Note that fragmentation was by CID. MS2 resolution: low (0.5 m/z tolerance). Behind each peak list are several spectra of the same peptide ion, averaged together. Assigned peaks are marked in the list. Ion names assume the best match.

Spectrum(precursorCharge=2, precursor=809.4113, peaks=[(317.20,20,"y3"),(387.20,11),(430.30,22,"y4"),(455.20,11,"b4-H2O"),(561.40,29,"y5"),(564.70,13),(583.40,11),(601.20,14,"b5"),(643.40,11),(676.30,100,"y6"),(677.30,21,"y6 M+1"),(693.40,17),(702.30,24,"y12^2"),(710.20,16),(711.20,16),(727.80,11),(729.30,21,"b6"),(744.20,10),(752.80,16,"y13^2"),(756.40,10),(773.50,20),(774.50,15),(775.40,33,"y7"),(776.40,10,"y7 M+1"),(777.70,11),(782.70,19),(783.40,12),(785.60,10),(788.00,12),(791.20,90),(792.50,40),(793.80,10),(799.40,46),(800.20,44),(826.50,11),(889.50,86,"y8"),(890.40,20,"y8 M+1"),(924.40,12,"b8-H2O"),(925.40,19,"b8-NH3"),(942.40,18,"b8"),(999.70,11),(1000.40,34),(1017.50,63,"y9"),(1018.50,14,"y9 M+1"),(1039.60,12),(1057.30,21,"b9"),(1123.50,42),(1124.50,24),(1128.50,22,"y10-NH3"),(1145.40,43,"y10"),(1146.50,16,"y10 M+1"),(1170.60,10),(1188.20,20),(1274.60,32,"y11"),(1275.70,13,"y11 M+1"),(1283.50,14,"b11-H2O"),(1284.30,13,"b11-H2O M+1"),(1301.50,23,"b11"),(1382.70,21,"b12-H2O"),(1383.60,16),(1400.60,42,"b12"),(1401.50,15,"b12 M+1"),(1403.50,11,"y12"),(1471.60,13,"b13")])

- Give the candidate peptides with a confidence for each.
  LTEEQQNVDMLVAK
Probability correct: 99%

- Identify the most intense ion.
  Ion y6 is the peak at m/z 676.30: the last 6 residues (DMLVAK), charge 1+.

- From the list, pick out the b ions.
  b5, b6, b8, b9, b11, b12 and b13.